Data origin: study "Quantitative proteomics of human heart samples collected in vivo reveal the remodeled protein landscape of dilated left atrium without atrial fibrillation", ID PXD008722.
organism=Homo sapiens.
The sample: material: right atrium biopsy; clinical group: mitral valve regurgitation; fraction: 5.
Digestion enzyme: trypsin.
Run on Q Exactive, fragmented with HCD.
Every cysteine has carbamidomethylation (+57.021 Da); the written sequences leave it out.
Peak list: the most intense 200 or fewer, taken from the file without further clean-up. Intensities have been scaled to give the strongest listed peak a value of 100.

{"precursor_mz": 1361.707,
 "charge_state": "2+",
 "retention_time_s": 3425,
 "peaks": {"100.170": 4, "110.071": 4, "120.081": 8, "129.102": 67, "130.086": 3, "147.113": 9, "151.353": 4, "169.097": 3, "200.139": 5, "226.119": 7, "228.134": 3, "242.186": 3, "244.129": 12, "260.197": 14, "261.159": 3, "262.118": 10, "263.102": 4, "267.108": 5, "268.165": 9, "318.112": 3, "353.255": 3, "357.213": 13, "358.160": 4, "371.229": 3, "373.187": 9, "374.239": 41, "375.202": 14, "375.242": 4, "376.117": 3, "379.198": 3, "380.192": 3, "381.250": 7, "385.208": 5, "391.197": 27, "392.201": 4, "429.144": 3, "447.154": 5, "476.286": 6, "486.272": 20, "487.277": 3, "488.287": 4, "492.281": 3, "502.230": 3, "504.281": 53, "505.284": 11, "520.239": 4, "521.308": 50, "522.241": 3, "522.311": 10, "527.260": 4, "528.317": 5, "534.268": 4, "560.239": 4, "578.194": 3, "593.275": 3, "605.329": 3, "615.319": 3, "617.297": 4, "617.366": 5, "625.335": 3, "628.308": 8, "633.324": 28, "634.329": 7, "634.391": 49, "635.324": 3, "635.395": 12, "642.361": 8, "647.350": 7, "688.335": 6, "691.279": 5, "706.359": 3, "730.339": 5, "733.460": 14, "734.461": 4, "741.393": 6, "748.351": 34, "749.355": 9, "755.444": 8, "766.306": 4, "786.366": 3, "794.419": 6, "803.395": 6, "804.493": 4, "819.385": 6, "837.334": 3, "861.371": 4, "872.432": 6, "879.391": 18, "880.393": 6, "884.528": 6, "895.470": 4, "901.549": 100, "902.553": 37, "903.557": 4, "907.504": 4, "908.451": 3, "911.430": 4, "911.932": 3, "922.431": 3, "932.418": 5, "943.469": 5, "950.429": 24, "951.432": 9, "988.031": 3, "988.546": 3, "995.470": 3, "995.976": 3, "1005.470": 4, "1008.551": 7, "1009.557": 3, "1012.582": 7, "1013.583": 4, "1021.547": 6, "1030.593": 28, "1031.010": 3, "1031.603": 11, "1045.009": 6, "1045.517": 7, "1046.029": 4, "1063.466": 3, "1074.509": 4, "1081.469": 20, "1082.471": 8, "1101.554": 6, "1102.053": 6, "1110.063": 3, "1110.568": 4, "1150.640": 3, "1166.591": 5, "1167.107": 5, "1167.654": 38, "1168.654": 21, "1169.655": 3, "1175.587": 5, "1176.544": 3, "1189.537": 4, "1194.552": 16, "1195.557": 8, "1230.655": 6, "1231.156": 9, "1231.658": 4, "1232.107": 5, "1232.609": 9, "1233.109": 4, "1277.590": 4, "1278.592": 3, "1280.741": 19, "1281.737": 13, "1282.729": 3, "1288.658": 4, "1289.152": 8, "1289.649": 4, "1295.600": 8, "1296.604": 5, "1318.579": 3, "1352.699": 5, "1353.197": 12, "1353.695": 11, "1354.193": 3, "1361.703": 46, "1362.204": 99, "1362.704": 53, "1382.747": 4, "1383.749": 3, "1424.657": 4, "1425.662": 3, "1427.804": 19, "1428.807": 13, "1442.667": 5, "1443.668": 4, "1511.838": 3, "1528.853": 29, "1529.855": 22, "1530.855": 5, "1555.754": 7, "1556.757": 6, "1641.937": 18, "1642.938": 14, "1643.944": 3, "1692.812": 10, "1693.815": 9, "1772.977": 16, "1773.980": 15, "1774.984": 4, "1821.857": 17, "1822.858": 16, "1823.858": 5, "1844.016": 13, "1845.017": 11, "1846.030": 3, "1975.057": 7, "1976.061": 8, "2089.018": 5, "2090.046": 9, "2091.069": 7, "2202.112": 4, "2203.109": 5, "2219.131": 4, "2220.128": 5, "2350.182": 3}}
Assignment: FDKIEDMAMLTFLHEPAVLFNLK
P(correct): 99%
Close rivals: nothing close
Intensity explained: 87%
From protein: Myosin-6 (MYH6, P13533)
Location: 84-106
Organism: Homo sapiens
Residues whose order the peaks leave open: F1-D2
Fragment ions: 110.071 Imm-H, 120.081 Imm-F, 129.102 y1-H2O, 130.086 y1-NH3, 147.113 y1, 169.097 PA internal, 200.139 NL-CO internal, 228.134 NL internal, 242.186 y2-H2O, 244.129 DK internal, 260.197 y2, 261.159 FL internal, 262.118 FN internal, 263.102 b2, 267.108 HE internal, 268.165 PAV internal, 318.112 DMA internal, 357.213 y3-NH3, 358.160 IED internal, 371.229 KIE internal, 373.187 b3-H2O, 374.239 y3, 375.202 LFN internal, 375.242 y3 13C, 376.117 EDM internal, 380.192 LHE internal, 381.250 PAVL internal, 391.197 b3, 392.201 b3 13C, 447.154 EDMA internal, 476.286 a4, 486.272 b4-H2O, 487.277 b4-H2O 13C, 488.287 LFNL internal, 504.281 b4, 505.284 b4 13C, 521.308 y4, 522.311 y4 13C, 527.260 FLHE internal, 528.317 PAVLF internal, 605.329 a5, 615.319 b5-H2O, 617.366 y5-NH3, 633.324 b5, 634.329 b5 13C, 634.391 y5, 635.395 y5 13C, 642.361 PAVLFN internal, 730.339 b6-H2O, 733.460 y6, 734.461 y6 13C, 748.351 b6, 749.355 b6 13C, 804.493 y7, 879.391 b7, 880.393 b7 13C, 884.528 y8-NH3, 901.549 y8, 902.553 y8 13C, 903.557 y8 13C2, 911.430 b15^2, 911.932 b15^2 13C, 922.431 a8, 932.418 b8-H2O, 950.429 b8, 951.432 b8 13C, 988.031 y17^2, 995.470 b17^2, 995.976 b17^2 13C, 1012.582 y9-H2O, 1013.583 y9-H2O 13C, 1030.593 y9, 1031.603 y9 13C, 1045.009 b18^2, 1045.517 b18^2 13C, 1063.466 b9-H2O, 1081.469 b9, 1082.471 b9 13C, 1101.554 b19^2, 1102.053 b19^2 13C, 1110.063 y19^2, 1110.568 y19^2 13C, 1167.654 y10, 1168.654 y10 13C, 1169.655 y10 13C2, 1176.544 b10-H2O, 1194.552 b10, 1195.557 b10 13C, 1230.655 y21^2, 1231.156 y21^2 13C, 1231.658 y21^2 13C2, 1232.107 b21^2, 1232.609 b21^2 13C, 1233.109 b21^2 13C2, 1277.590 b11-H2O, 1278.592 b11-H2O 13C, 1280.741 y11, 1281.737 y11 13C, 1288.658 b22^2, 1289.152 b22^2 13C, 1289.649 b22^2 13C2, 1295.600 b11, 1296.604 b11 13C, 1352.699 p-H2O^2, 1353.197 p-NH3^2, 1353.695 p-NH3^2 13C, 1354.193 p-NH3^2 13C2, 1361.703 p^2, 1362.204 p^2 13C, 1362.704 p^2 13C2, 1424.657 b12-H2O, 1425.662 b12-H2O 13C, 1427.804 y12, 1428.807 y12 13C, 1442.667 b12, 1443.668 b12 13C, 1511.838 y13-NH3, 1528.853 y13, 1529.855 y13 13C, 1530.855 y13 13C2, 1555.754 b13, 1556.757 b13 13C, 1641.937 y14, 1642.938 y14 13C, 1643.944 y14 13C2, 1692.812 b14, 1693.815 b14 13C, 1772.977 y15, 1773.980 y15 13C, 1774.984 y15 13C2, 1821.857 b15, 1822.858 b15 13C, 1823.858 b15 13C2, 1844.016 y16, 1845.017 y16 13C, 1846.030 y16 13C2, 1975.057 y17, 1976.061 y17 13C, 2089.018 b18, 2202.112 b19, 2203.109 b19 13C, 2219.131 y19, 2220.128 y19 13C